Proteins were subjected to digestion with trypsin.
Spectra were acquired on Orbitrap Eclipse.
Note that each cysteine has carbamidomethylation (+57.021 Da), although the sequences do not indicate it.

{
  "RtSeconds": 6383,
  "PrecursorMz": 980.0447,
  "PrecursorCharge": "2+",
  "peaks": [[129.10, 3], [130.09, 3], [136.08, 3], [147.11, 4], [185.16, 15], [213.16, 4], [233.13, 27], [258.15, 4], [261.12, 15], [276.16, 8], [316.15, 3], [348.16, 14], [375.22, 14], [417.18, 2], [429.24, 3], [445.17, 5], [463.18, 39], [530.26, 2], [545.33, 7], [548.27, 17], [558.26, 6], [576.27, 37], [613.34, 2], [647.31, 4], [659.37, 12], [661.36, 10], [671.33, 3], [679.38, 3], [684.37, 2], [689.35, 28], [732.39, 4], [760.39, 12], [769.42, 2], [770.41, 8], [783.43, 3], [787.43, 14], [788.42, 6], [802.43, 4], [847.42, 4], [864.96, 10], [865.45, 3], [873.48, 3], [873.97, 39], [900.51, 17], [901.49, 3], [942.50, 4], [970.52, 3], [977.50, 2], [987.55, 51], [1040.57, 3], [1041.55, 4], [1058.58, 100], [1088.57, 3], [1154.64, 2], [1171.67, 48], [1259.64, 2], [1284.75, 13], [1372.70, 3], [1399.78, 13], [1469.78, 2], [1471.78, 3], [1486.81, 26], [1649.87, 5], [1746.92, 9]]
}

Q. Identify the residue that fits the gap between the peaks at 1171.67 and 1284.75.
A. The gap equals 113.08 and corresponds to leucine or isoleucine (L/I), which has a residue mass of 113.08.

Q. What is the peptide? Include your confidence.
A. IVPYSDLIASLQNGIVEK
Assignment confidence: 0.99

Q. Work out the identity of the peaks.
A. y1-H2O 129.10, y1-NH3 130.09, Y immonium 136.08, y1 147.11, a2 185.16, b2 213.16, int PY-CO 233.13, y2-H2O 258.15, int PY 261.12, y2 276.16, int SDL 316.15, int PYS 348.16, y3 375.22, int SDLI 429.24, int PYSD 463.18, y5 545.33, int PYSDL 576.27, y6 659.37, int PYSDLI 689.35, y7-H2O 769.42, b7-H2O 770.41, y7 787.43, b7 788.42, y16-H2O^2 864.96, y16-NH3^2 865.45, y16^2 873.97, y8 900.51, y9-NH3 970.52, y9 987.55, y10-H2O 1040.57, y10 1058.58, b11-H2O 1154.64, y11 1171.67, y12 1284.75, y13 1399.78, y14-NH3 1469.78, b14 1471.78, y14 1486.81, y15 1649.87, y16 1746.92

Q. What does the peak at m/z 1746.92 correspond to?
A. At m/z 1746.92 the ion is y16, which denotes the last 16 residues (PYSDLIASLQNGIVEK), charge 1+.

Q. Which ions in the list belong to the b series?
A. b2, b7 and b14.